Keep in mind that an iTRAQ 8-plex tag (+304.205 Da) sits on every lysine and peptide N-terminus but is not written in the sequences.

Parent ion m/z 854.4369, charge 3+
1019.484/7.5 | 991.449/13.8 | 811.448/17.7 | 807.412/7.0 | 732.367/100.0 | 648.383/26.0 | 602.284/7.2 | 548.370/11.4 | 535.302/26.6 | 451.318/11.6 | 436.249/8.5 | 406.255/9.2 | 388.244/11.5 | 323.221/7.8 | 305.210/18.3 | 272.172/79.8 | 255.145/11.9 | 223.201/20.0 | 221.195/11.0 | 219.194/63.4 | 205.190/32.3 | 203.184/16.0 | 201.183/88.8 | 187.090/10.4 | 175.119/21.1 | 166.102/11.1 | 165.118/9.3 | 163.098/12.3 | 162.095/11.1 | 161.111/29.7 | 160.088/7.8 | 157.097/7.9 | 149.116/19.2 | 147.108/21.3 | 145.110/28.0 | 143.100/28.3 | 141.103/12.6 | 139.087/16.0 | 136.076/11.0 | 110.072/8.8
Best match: TEIYPDKDGSDPYAEPR
Posterior probability: 0.99
Modified residues: only the fixed ones; Elemental formula: C99[13C]14H173N27[15N]2O38; Precursor mass error: -0.7 ppm; Matched intensity: 38%; Protein match: ethanolamine-phosphate cytidylyltransferase (A0A3Q1EFC4); Position in protein: 321-337; Measured neutral mass: 2560.289 Da; Order taken from the database: P5-D8, G9-D11, P12-E15
Annotated peaks:
136.076: imm. Y
175.119: y1
255.145: y2-17
272.172: y2
305.210: tag ion
406.255: b1
535.302: b2
648.383: b3
732.367: y6
811.448: b4
991.449: y9

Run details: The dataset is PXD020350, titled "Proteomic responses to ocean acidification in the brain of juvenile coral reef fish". Derived from Acanthochromis polyacanthus. The study examines how elevated CO2 (short-term, long-term developmental and inter-generational exposure) affects the brain proteome of 5-week-old juvenile spiny damselfish whose parents were either behaviourally sensitive or tolerant to elevated CO2. Pools of three brains per treatment and parental phenotype were labelled with iTRAQ 8-plex, giving two experiments (two family lines) each mixing four CO2 treatments for two parental phenotypes. The sample: material: whole brain; time: juvenile, 5 weeks old; extract: protein, tryptic peptides, SCX fractionated; mixed channels: control and elevated CO2 (short-term, long-term, inter-generational) for sensitive and tolerant parental phenotypes. Protein digestion was performed with trypsin. The instrument was Q Exactive HF.